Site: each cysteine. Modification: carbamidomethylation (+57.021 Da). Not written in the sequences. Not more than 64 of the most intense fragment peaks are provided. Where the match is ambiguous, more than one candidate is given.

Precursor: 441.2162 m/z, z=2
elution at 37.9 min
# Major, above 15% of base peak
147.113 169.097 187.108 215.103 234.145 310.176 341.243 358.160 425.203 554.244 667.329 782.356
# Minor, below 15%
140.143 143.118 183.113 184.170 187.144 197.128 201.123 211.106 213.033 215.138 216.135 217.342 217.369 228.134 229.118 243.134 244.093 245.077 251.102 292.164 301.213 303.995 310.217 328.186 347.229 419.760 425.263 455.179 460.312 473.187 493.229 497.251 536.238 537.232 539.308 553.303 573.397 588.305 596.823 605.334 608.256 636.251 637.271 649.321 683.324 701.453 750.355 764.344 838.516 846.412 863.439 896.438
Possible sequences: {"VDLEDYK": "99%"}
Theoretical neutral mass: 880.4178 Da; Mass error: +0.0 ppm; Share of listed intensity explained: 65%; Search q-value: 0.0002; Neutral mass: 880.418 Da; Stretches of unproven order: none
Assigned peaks: 147.113 = y_1, 187.108 = a_2, 201.123 = internal DL-CO, 215.103 = b_2, 215.138 = internal LE-CO, 229.118 = internal DL, 243.134 = internal LE, 245.077 = internal ED, 292.164 = y_2-H2O, 310.176 = y_2, 328.186 = b_3, 358.160 = internal DLE, 425.203 = y_3, 473.187 = internal DLED, 536.238 = y_4-H2O, 554.244 = y_4, 649.321 = y_5-H2O, 667.329 = y_5, 764.344 = y_6-H2O, 782.356 = y_6
Probably mixed in: LNEQHQLILSK, 3+, precursor 441.59. Ions: 228.134 = b_2, 234.145 = y_2, 347.229 = y_3, 460.312 = y_4, 573.397 = y_5, 701.453 = y_6, 750.355 = b_6, 838.516 = y_7, 863.439 = b_7

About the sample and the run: organism=Bos taurus. The sample: material: hypothalamic arcuate nucleus. The protease here was trypsin. For these measurements the instrument was Q Exactive HF and fragmentation was done by HCD.